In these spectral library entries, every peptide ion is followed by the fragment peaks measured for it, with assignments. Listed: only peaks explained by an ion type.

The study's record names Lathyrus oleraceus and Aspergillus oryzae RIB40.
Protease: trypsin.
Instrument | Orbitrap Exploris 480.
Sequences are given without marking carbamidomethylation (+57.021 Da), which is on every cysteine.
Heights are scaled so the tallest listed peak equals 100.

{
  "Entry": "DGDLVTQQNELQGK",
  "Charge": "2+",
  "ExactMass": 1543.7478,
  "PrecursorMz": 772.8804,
  "ms2": {"204.135": [21, "y2"], "288.083": [92, "b3"], "332.193": [14, "y3"], "373.171": [30, "a4"], "401.165": [64, "b4"], "445.279": [14, "y4"], "500.234": [17, "b5"], "601.273": [10, "b6"], "688.364": [17, "y6"], "816.431": [22, "y7"], "944.494": [13, "y8"], "1028.505": [14, "y9-NH3"], "1045.534": [100, "y9"], "1144.606": [43, "y10"]}
}
Match probability: 0.99

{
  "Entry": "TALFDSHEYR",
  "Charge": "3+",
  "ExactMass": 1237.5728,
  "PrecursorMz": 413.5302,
  "ms2": {"120.081": [64, "F immonium"], "136.076": [4, "Y immonium"], "145.097": [100, "a2"], "157.133": [24, "int AL-CO"], "173.092": [35, "b2"], "175.120": [7, "y1"], "185.129": [9, "int AL"], "225.098": [6, "int SH"], "233.165": [29, "int LF-CO"], "235.109": [6, "int FD-CO"], "261.160": [5, "int LF"], "263.104": [7, "int FD"], "267.108": [2, "int HE"], "302.645": [17, "y4 2+"], "337.156": [4, "y5-H2O 2+"], "338.182": [21, "y2"], "346.161": [30, "y5 2+"], "354.143": [2, "int SHE"], "376.187": [4, "int LFD"], "394.671": [4, "y6-H2O 2+"], "403.674": [23, "y6 2+"], "467.224": [17, "y3"], "468.203": [11, "y7-H2O 2+"], "477.208": [72, "y7 2+"], "533.751": [28, "y8 2+"], "569.270": [8, "y9 2+"], "604.284": [14, "y4"], "691.317": [34, "y5"], "789.321": [4, "y6-NH3"], "806.344": [60, "y6"], "953.412": [36, "y7"]}
}
Match probability: 0.99

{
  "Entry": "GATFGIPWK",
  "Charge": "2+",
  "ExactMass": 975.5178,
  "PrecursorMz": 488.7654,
  "ms2": {"120.082": [31, "F immonium"], "129.067": [25, "b2"], "130.087": [16, "y1-NH3"], "284.140": [23, "int PW"], "333.192": [23, "y2"], "374.218": [20, "y6 2+"], "430.242": [100, "y3"], "600.356": [43, "y5"], "747.419": [36, "y6"]}
}
Match probability: 0.99

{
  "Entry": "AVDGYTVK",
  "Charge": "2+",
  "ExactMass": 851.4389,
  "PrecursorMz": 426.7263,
  "ms2": {"129.103": [11, "y1-H2O"], "130.086": [8, "y1-NH3"], "136.076": [23, "Y immonium"], "143.118": [100, "a2"], "147.114": [11, "y1"], "171.113": [20, "b2"], "246.181": [8, "y2"], "336.118": [5, "int DGY"], "347.230": [6, "y3"], "391.208": [4, "y7 2+"], "567.315": [19, "y5"], "664.335": [5, "y6-H2O"], "682.342": [77, "y6"], "781.413": [5, "y7"]}
}
Match probability: 0.99

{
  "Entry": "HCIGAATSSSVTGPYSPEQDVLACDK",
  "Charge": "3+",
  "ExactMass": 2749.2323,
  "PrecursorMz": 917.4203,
  "ms2": {"155.082": [9, "int GP"], "233.128": [19, "int PY-CO"], "261.124": [9, "int PY"], "262.140": [9, "y2"], "348.156": [17, "int PYS"], "390.674": [6, "b8-H2O 2+"], "422.171": [20, "y3"], "477.707": [8, "b10-H2O 2+"], "493.206": [28, "y4"], "539.250": [8, "b5"], "586.769": [12, "b12 2+"], "587.775": [21, "y10 2+"], "606.293": [24, "y5"], "610.279": [20, "b6"], "631.296": [12, "y11 2+"], "705.359": [10, "y6"], "711.322": [13, "b7"], "761.352": [24, "y13 2+"], "789.862": [13, "y14 2+"], "798.355": [10, "b8"], "820.392": [14, "y7"], "867.377": [9, "b9-H2O"], "885.400": [10, "b9"], "948.446": [8, "y8"], "949.449": [8, "y8 M+1"], "954.419": [26, "b10-H2O"], "972.428": [14, "b10"], "1053.474": [16, "b11-H2O"], "1071.495": [26, "b11"], "1077.482": [8, "y9"], "1154.535": [10, "b12-H2O"], "1172.545": [18, "b12"], "1174.542": [100, "y10"], "1211.549": [7, "b13-H2O"], "1212.559": [8, "b13-H2O M+1"], "1229.574": [28, "b13"], "1261.572": [31, "y11"], "1424.643": [10, "y12"], "1521.702": [23, "y13"], "1576.730": [8, "b16"], "1578.718": [19, "y14"], "1679.779": [17, "y15"]}
}
Match probability: 0.99